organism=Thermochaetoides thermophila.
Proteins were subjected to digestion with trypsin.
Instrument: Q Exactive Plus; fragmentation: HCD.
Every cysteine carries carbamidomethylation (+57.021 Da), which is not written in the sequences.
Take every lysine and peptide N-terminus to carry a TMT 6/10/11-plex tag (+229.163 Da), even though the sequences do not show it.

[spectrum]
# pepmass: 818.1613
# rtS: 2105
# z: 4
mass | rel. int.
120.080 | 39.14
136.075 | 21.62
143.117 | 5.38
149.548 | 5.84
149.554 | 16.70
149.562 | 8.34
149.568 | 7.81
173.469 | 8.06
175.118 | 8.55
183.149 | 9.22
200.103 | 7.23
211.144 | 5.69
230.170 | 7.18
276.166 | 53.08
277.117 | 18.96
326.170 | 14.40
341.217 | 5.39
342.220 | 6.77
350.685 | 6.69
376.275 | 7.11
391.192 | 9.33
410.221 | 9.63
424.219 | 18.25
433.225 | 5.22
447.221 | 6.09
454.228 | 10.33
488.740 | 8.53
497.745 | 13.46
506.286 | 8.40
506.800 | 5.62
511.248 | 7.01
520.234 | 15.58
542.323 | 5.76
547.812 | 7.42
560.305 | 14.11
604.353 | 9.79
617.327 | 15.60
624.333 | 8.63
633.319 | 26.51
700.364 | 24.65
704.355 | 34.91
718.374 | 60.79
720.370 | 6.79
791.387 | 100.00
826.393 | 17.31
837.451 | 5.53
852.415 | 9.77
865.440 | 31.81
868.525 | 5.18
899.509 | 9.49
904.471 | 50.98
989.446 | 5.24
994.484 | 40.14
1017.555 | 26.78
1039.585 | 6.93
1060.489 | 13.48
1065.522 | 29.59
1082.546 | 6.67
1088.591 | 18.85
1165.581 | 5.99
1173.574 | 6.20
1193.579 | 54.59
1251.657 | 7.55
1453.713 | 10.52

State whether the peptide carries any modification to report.
No, none to report.

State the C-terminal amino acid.
Arginine, written R.

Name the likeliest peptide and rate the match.
* GCIGTFEAQPLDQGLSDYALISALEDTR | near certain, 99%

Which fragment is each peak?
120.080 (imm. F) | 136.075 (imm. Y) | 175.118 (y1) | 183.149 (int(PL-28)) | 200.103 (int(AQ)) | 211.144 (int(PL)) | 230.170 (whole tag) | 276.166 (y2) | 277.117 (int(FE)) | 326.170 (int(PLD)) | 391.192 (y3) | 447.221 (b2) | 454.228 (int(QPLD)) | 511.248 (int(PLDQG)) | 520.234 (y4) | 560.305 (b3) | 617.327 (b4) | 624.333 (int(PLDQGL)) | 633.319 (y5) | 700.364 (b5-18) | 704.355 (y6) | 718.374 (b5) | 791.387 (y7) | 837.451 (a6) | 865.440 (b6) | 904.471 (y8) | 994.484 (b7) | 1017.555 (y9) | 1065.522 (b8) | 1088.591 (y10) | 1165.581 (a9) | 1193.579 (b9) | 1251.657 (y11) | 1453.713 (y13)

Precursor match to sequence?
From the calculated m/z, 818.1604, an error of +1.1 ppm follows.

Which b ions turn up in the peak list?
b2, b3, b4, b5, b6, b7, b8 and b9.

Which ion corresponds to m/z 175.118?
mz=175.118; ion=y1; description=the last residue (R), charge 1+

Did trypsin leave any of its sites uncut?
No missed cleavages.